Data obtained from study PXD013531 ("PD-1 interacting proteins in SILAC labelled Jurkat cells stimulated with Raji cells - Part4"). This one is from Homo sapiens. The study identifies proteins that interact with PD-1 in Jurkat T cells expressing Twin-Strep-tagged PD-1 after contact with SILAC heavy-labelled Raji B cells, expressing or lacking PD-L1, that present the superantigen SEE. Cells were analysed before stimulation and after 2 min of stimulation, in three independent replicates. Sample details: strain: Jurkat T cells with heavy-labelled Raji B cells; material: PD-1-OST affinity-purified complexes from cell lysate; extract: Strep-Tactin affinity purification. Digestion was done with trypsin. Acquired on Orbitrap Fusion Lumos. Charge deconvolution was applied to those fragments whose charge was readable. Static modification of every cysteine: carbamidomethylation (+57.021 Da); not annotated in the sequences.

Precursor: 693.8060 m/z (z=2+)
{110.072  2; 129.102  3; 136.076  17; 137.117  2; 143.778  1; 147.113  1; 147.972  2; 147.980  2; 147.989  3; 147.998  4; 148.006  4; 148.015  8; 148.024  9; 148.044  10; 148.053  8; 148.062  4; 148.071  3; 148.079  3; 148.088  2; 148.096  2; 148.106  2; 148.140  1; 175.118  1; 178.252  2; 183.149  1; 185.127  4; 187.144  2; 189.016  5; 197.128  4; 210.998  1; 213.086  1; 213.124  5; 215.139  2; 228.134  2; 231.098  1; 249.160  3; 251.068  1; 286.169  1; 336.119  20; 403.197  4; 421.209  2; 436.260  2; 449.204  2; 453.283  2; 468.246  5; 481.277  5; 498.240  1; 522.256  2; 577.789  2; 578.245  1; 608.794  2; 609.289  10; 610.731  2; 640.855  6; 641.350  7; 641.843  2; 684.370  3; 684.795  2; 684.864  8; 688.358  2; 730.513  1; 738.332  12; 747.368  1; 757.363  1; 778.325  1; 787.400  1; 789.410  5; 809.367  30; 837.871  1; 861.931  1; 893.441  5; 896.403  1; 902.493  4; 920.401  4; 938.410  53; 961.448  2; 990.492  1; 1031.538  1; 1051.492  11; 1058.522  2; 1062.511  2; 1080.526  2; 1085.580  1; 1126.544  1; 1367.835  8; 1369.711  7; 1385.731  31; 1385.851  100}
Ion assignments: imm. Y (136.076), y1+ (185.127), b3+ (336.119), a4+ (421.209), b4+ (449.204), y4+ (522.256), b5+ (578.245), y5+ (609.289), precursor-H2O++ (684.795), y6+ (738.332), b7+ (778.325), y7+ (809.367), y8-H2O+ (920.401), y8+ (938.410), y9+ (1051.492)
Peptide matches: {"GDYIEAESSYSR(+10)": "99%"}
Mods: a heavy SILAC label on R12
Theoretical neutral mass: 1385.5975 Da
Matched intensity: 33%
Organism: Homo sapiens
Measured neutral mass: 1385.597 Da
Residues whose order the peaks leave open: G1-Y3, S9-S11